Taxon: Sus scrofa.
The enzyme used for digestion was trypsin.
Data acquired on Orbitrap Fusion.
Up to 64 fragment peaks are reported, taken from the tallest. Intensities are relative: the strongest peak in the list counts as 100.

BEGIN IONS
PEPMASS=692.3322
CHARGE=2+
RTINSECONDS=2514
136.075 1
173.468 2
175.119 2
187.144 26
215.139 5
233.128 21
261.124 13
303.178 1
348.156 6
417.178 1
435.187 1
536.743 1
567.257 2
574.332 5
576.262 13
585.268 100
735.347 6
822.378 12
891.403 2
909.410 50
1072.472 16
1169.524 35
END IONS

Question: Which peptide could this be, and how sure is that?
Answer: TIPYSSC[+58.0055]GTIQR (99%)

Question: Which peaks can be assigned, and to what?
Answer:
136.075 → Imm-Y
175.119 → y1
187.144 → a2
215.139 → b2
233.128 → internal PY-CO
261.124 → internal PY
303.178 → y2
348.156 → internal PYS
435.187 → internal PYSS
536.743 → y9++
574.332 → y5
576.262 → y10-H2O++
585.268 → y10++
735.347 → y6
822.378 → y7
891.403 → y8-H2O
909.410 → y8
1072.472 → y9
1169.524 → y10